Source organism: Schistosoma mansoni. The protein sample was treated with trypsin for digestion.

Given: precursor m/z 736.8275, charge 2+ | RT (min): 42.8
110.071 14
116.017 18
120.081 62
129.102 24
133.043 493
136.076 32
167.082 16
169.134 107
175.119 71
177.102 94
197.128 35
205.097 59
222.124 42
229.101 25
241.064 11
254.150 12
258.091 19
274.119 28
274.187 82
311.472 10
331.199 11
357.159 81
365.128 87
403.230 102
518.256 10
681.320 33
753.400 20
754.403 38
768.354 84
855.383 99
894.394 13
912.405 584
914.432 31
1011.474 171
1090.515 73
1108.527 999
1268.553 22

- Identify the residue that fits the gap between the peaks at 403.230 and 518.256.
  Delta = 115.026; match: aspartate (D) (residue mass 115.027).

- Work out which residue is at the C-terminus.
  R (arginine).

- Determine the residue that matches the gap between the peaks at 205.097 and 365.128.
  Subtraction gives 160.031, which matches the residue mass of cysteine (C) with carbamidomethylation (160.031).

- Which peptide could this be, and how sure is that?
  GFC(+57.02)PVGSSYDEVR
ID confidence: very high

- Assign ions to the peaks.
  {"y1": 175.12, "y2": 274.19, "y3": 403.23, "y4": 518.26, "y5": 681.32, "y6": 768.35, "y7": 855.38, "y8": 912.41, "y9": 1011.47, "y10": 1108.53, "y11": 1268.55, "b2": 205.10, "b3": 365.13, "y8-18": 894.39, "y10-18": 1090.52, "a2": 177.10, "int PV-28": 169.13, "int PV": 197.13, "int PVG": 254.15, "int C(+57.02)P": 258.09, "int C(+57.02)PV": 357.16, "Imm-F": 120.08, "Imm-C(cam)": 133.04, "Imm-Y": 136.08}